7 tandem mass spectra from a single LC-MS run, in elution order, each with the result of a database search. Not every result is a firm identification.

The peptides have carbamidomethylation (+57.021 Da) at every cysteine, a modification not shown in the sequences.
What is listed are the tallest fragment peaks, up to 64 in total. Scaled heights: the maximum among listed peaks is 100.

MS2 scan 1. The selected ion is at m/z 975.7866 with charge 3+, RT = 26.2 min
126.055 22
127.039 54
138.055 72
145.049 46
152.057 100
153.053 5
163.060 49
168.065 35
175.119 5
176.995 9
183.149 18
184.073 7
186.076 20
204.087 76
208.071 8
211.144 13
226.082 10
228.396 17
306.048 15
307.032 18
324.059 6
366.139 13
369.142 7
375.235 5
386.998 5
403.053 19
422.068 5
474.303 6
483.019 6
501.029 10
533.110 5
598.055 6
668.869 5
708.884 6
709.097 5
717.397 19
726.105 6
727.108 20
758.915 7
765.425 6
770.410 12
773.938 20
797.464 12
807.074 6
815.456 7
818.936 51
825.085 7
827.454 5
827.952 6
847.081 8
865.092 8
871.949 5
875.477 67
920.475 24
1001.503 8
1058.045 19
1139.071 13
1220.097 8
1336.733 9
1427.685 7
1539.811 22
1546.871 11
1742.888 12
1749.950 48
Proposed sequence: IPPQTN[Glycan:HexNAc2Hex6]VSHVVTVR (strong)
Modified residues: an N-glycan of composition HexNAc2Hex6 on N6; Bonds covered: 6 of 13
Explained peaks: {"y1": 175.119, "y3": 375.235, "y4": 474.303, "y7": 797.464, "y12": 1336.733, "y12++": 668.869, "y13++": 717.397, "b2": 211.144, "y13-NH3++": 708.884, "a2": 183.149, "HexNAc fragment": 138.055, "HexNAc-2H2O": 168.065, "HexNAc-H2O": 186.076, "HexNAc": 204.087, "HexHexNAc": 366.139, "Y0++": 773.938, "Y1++": 875.477, "Y3++": 1058.045, "Y4++": 1139.071, "Y5++": 1220.097, "Y0": 1546.871, "Y1": 1749.950}

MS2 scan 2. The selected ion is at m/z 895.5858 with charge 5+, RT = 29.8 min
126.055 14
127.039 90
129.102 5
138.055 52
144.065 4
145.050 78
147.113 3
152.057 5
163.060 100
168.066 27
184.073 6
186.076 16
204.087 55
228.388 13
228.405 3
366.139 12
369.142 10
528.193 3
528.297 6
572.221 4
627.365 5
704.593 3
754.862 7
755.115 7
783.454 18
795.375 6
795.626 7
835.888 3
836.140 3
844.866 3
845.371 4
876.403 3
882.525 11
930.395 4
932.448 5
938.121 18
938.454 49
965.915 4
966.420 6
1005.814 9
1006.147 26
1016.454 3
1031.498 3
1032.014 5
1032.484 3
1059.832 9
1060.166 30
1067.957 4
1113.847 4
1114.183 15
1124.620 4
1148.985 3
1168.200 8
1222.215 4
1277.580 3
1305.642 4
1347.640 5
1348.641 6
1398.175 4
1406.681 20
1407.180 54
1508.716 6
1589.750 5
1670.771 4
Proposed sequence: RLN[Glycan:HexNAc2Hex9]GTHQTGCSSADNGAVGVVHMIK (strong)
Modified residues: an N-glycan of composition HexNAc2Hex9 on N3; Bonds covered: 6 of 24
Explained peaks: {"y1": 147.113, "y4": 528.297, "y5": 627.365, "y7": 783.454, "y8": 882.525, "y11": 1124.620, "y1-H2O": 129.102, "b21-H2O++": 1032.484, "HexNAc fragment": 138.055, "HexNAc fragment": 144.065, "HexNAc-2H2O": 168.066, "HexNAc-H2O": 186.076, "HexNAc": 204.087, "HexHexNAc": 366.139, "Hex2HexNAc": 528.193, "Y1+++": 938.121, "Y2+++": 1005.814, "Y3+++": 1059.832, "Y4+++": 1113.847, "Y1++": 1406.681, "Y1+++ isotope": 938.454, "Y2+++ isotope": 1006.147, "Y3+++ isotope": 1060.166, "Y1++ isotope": 1407.180}

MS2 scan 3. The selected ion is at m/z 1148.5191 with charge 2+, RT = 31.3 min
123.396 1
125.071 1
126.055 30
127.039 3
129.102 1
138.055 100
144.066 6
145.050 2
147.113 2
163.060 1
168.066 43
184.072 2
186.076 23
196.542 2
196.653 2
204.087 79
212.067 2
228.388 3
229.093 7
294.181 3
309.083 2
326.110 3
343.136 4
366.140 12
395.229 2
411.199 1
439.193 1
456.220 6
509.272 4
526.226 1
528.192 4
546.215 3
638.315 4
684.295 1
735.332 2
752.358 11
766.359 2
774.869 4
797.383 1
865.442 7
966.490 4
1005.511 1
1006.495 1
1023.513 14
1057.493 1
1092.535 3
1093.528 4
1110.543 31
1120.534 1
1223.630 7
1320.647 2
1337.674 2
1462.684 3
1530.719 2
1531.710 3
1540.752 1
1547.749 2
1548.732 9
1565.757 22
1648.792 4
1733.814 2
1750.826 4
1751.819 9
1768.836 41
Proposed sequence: NNN[Glycan:HexNAc2Hex2]ISGTLNENTFK (strong)
Modified residues: an N-glycan of composition HexNAc2Hex2 on N3; Bonds covered: 12 of 13
Explained peaks: {"y1": 147.113, "y2": 294.181, "y3": 395.229, "y4": 509.272, "y5": 638.315, "y6": 752.358, "y7": 865.442, "y8": 966.490, "y9": 1023.513, "y10": 1110.543, "y11": 1223.630, "y12": 1337.674, "b2": 229.093, "b3": 343.136, "b4": 456.220, "b10": 1057.493, "y1-H2O": 129.102, "y6-NH3": 735.332, "y10-H2O": 1092.535, "y12-NH3": 1320.647, "b2-NH3": 212.067, "b3-NH3": 326.110, "b4-NH3": 439.193, "b5-NH3": 526.226, "b7-NH3": 684.295, "b8-NH3": 797.383, "HexNAc fragment": 138.055, "HexNAc fragment": 144.066, "HexNAc-2H2O": 168.066, "HexNAc-H2O": 186.076, "HexNAc": 204.087, "HexHexNAc": 366.140, "Hex2HexNAc": 528.192, "Y0": 1565.757, "Y1": 1768.836}

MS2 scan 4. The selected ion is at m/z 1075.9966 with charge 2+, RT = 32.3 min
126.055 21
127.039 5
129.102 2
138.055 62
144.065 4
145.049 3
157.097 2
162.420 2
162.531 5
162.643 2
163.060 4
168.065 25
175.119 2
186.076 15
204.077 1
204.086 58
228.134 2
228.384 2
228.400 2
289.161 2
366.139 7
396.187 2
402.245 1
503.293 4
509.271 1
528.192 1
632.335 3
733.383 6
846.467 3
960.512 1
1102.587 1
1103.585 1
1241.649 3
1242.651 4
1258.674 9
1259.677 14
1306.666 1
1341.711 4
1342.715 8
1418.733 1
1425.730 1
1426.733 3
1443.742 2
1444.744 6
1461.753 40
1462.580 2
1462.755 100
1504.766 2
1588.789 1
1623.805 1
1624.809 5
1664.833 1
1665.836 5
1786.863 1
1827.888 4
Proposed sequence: GVAAN[Glycan:HexNAc2Hex3]LTETLNR (strong)
Modified residues: an N-glycan of composition HexNAc2Hex3 on N5; Bonds covered: 10 of 11
Explained peaks: {"y1": 175.119, "y2": 289.161, "y3": 402.245, "y4": 503.293, "y5": 632.335, "y6": 733.383, "y7": 846.467, "y8": 960.512, "y10": 1102.587, "b2": 157.097, "b3": 228.134, "b5-NH3": 396.187, "b6-NH3": 509.271, "a2": 129.102, "HexNAc fragment": 138.055, "HexNAc fragment": 144.065, "HexNAc-2H2O": 168.065, "HexNAc-H2O": 186.076, "HexNAc": 204.086, "HexHexNAc": 366.139, "Hex2HexNAc": 528.192, "Y0": 1258.674, "Y1": 1461.753, "Y2": 1664.833, "y10 isotope": 1103.585}

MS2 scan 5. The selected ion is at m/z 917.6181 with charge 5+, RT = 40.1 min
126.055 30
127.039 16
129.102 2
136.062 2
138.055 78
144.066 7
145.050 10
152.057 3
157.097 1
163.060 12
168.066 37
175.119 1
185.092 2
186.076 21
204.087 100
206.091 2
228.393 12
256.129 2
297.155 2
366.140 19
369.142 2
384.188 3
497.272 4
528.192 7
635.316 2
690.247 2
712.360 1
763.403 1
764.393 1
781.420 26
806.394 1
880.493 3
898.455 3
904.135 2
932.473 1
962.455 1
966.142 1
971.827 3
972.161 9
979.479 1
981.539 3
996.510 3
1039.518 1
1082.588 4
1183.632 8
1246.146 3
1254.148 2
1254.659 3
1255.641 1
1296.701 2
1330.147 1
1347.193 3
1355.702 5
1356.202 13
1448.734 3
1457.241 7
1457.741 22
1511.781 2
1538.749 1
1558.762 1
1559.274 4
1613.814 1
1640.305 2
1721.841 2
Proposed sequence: SPAQLSQANVTNITTTVPGHTLEK carrying about 2077 Da of N-glycan of unsettled composition (strong)
Explained peaks: {"y7": 781.420, "y8": 880.493, "y9": 981.539, "y10": 1082.588, "y11": 1183.632, "b2": 185.092, "b3": 256.129, "b4": 384.188, "b5": 497.272, "b7": 712.360, "b10": 996.510, "y1-H2O": 129.102, "y7-H2O": 763.403, "y7-NH3": 764.393, "b10-NH3": 979.479, "a2": 157.097, "HexNAc fragment": 138.055, "HexNAc fragment": 144.066, "HexNAc-2H2O": 168.066, "HexNAc-H2O": 186.076, "HexNAc": 204.087, "HexHexNAc": 366.140, "Hex2HexNAc": 528.192, "Y1+++": 904.135, "Y2+++": 971.827, "Y0++": 1254.148, "Y1++": 1355.702, "Y2++": 1457.241, "int. PAQ": 297.155, "int. PGHTLE": 635.316, "Y2+++ isotope": 972.161, "Y0++ isotope": 1254.659, "Y1++ isotope": 1356.202, "Y2++ isotope": 1457.741}

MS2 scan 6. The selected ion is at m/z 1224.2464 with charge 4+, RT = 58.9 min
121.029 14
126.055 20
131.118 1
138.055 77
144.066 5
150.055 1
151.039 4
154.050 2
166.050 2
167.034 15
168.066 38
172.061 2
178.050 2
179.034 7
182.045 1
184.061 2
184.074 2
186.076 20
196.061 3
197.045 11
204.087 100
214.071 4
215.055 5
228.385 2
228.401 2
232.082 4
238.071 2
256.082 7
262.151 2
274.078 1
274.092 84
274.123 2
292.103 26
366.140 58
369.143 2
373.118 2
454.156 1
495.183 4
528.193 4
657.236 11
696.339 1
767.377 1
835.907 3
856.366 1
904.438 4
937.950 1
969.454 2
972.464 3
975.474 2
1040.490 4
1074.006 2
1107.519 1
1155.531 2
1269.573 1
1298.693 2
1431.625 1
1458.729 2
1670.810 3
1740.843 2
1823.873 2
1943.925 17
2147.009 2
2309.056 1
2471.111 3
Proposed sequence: LCPDCPLLAPLN[Glycan:HexNAc5Hex6NeuAc4]DSR selected as M+1 (strong)
Modified residues: an N-glycan of composition HexNAc5Hex6NeuAc4 on N12; Bonds covered: 5 of 14
Explained peaks: {"y2": 262.151, "b2": 274.123, "b7": 856.366, "b8": 969.454, "b9": 1040.490, "HexNAc fragment": 138.055, "HexNAc fragment": 144.066, "HexNAc-2H2O": 168.066, "HexNAc-H2O": 186.076, "HexNAc": 204.087, "NeuAc-H2O": 274.092, "NeuAc": 292.103, "HexHexNAc": 366.140, "Hex2HexNAc": 528.193, "HexHexNAcNeuAc": 657.236, "Y1++": 972.464, "Y2++": 1074.006, "Y0": 1740.843, "Y1": 1943.925, "Y2": 2147.009, "Y3": 2309.056, "Y4": 2471.111, "int. CPD": 373.118, "int. PDCPLL": 696.339}

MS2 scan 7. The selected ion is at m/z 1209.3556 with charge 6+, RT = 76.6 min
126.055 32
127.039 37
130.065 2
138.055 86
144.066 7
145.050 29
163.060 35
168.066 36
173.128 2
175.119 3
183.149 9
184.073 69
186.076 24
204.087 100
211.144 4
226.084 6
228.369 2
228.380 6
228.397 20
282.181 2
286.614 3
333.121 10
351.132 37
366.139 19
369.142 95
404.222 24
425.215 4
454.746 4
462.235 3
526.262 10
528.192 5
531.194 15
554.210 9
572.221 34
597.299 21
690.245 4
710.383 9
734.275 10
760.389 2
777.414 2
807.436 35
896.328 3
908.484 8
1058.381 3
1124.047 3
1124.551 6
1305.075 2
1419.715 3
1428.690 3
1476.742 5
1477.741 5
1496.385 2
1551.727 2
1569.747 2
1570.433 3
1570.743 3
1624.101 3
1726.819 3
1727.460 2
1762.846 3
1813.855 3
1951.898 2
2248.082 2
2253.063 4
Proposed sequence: no reliable match

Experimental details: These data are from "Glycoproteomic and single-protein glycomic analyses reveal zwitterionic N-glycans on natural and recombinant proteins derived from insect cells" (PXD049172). The study covers Spodoptera frugiperda and Trichoplusia ni. Qualitative glycoproteomic survey of the native N-glycoproteome of insect cell lines used for recombinant protein production, looking for non-human glycan features such as phosphorylcholine and glucuronic acid. Whole-cell tryptic digests were enriched for glycopeptides by ion-pairing HILIC, and individual fractions were analysed by LC-MS/MS. These runs are fractions of a single pooled Sf9 sample. Recorded for this sample: strain: Sf9; material: whole cell lysate; medium: IPL-41 medium without additives; time: 4 days; extract: tryptic glycopeptides, IP-HILIC enriched; fraction: IP-HILIC fraction 37. Proteolysis: trypsin. Instrument of acquisition: Orbitrap Exploris 480.